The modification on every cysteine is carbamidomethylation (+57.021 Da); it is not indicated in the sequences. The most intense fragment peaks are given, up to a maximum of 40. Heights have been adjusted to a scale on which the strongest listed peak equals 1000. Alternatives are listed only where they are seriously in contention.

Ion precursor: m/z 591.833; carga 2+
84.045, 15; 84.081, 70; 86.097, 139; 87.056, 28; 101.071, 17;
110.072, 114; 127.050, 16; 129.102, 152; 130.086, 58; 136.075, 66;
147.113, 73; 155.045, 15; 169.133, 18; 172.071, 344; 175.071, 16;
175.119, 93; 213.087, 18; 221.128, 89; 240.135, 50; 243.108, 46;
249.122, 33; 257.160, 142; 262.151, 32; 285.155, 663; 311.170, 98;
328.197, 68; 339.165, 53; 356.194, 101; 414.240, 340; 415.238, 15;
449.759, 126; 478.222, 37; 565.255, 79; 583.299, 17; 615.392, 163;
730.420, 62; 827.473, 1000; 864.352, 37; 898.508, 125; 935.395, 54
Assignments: 84.081 is immonium K-NH3, 86.097 is immonium L/I, 87.056 is immonium N, 155.045 is b2-NH3, 172.071 is b2, 175.119 is y1, 213.087 is int PD, 257.160 is a3, 285.155 is b3, 328.197 is a4, 339.165 is b4-NH3, 356.194 is b4, 414.240 is y8++, 449.759 is y9++, 615.392 is y6, 730.420 is y7, 827.473 is y8, 898.508 is y9
Best hit: GNLAPDGGVVKR
Certainty: 0.65
Runners-up: GNIAPDGGVVKR (0.35)
Leucine and isoleucine cannot be told apart here.

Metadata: The peptides result from digestion with trypsin.